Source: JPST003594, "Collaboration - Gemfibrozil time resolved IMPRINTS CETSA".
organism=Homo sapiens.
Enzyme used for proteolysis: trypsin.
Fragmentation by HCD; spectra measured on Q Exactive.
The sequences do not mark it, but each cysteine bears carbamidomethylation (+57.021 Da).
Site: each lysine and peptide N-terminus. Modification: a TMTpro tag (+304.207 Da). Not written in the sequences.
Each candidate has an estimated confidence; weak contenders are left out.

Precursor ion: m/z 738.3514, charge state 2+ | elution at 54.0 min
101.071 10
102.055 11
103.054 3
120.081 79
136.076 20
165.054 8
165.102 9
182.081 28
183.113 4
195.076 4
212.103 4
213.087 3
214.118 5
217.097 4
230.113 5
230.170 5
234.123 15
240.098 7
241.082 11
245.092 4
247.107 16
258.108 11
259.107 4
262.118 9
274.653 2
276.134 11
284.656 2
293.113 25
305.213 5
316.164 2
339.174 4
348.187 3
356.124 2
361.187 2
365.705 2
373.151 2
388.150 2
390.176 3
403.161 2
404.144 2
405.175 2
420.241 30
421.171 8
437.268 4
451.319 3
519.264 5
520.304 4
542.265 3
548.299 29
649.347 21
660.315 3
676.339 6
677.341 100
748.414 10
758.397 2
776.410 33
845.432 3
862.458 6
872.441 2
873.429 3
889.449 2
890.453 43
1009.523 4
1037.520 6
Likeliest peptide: DQEVNFQEY
Estimated confidence: 99%
Competing matches: none in contention
Mods: only the fixed ones; Chemical formula: C59[13C]7H95N13[15N]2O23; Calculated mass: 1474.6901 Da; Share of listed intensity explained: 81%; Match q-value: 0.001; Protein's organism: Homo sapiens; Precursor neutral mass: 1474.688 Da; Peptide ends: one end was not made by the enzyme
Identified fragments:
immonium Q 101.07
immonium E 102.06
immonium F 120.08
immonium Y 136.08
y1 182.08
int VN 214.12
int QE-CO 230.11
int NF-CO 234.12
int QE-H2O 240.10
int QE 258.11
int NF 262.12
int FQ 276.13
y2-H2O 293.11
intact tag 305.21
int VNF 361.19
int NFQ 390.18
int FQE 405.18
b1 420.24
y3-H2O 421.17
a2 520.30
b2 548.30
a3 649.35
b3-NH3 660.32
b3 677.34
a4 748.41
b4-H2O 758.40
b4 776.41
a5 862.46
b5-H2O 872.44
b5-NH3 873.43
b5 890.45
a6 1009.52
b6 1037.52